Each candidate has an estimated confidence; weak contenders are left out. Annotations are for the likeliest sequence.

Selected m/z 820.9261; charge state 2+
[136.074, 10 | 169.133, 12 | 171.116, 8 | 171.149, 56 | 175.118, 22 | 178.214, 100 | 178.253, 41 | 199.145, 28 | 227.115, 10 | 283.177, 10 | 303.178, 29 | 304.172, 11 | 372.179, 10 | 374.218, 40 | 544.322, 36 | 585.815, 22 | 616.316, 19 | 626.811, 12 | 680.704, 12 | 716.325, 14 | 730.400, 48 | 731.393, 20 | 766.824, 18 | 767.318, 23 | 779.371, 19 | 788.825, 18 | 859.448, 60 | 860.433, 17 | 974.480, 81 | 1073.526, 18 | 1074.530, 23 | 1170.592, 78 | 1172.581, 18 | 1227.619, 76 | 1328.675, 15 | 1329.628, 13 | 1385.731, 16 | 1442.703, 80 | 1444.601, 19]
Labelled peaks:
  175.118 y1
  303.178 y3
  374.218 y4
  544.322 y6
  730.400 y7
  859.448 y8
  974.480 y9
  1073.526 y10
  1170.592 y11
  1227.619 y12
  1328.675 y13
  1442.703 y15
  199.145 b2
  171.149 a2
  1074.530 y10 13C
Leading candidate: VVGGTGPVDEWGIAGAR, confident
Elemental formula: C72H113N21O23
Calculated mass: 1639.8318 Da
Mass error: +3.5 ppm
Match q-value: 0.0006
Neutral mass: 1639.838 Da
Cleavage: one end was not made by the enzyme

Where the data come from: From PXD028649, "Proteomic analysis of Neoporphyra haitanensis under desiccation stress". Sample species: Pyropia haitanensis. Conditions of this sample: material: thalli; treatment: hydrated (control). For digestion, trypsin was used. How were the spectra acquired? On Orbitrap Fusion Lumos, using HCD.